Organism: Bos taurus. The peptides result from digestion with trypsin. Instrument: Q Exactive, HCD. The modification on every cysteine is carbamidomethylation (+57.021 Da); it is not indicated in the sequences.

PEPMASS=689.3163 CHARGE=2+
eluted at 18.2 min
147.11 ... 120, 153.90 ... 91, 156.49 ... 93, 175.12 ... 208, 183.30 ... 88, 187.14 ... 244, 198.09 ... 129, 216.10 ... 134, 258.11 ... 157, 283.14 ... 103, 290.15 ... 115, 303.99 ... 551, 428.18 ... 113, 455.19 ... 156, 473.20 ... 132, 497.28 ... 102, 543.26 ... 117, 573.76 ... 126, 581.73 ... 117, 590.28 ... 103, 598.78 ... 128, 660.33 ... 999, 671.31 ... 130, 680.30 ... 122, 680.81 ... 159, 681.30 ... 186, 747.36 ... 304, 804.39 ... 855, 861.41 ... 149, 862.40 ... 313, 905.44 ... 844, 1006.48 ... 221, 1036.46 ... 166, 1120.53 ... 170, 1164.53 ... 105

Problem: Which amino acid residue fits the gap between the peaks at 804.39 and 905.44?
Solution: Between the peaks lies a gap of 101.05, matching threonine (T), for which the residue mass is 101.05.

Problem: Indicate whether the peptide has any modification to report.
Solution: None.

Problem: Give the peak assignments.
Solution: 175.12: y1 | 198.09: internal NT-H2O | 216.10: internal NT | 258.11: b3 | 290.15: y2 | 455.19: b5-H2O | 473.20: b5 | 660.33: y6 | 680.30: p-H2O^2+ | 680.81: p-NH3^2+ | 681.30: p-NH3^2+ 13C | 747.36: y7 | 804.39: y8 | 905.44: y9 | 1006.48: y10 | 1120.53: y11

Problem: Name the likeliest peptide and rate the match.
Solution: GAENTTGSPSSVDR - 99%

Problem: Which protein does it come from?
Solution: ITPR interacting domain containing 2 (ITPRID2, A0A3Q1LNI4), residues 676 to 689.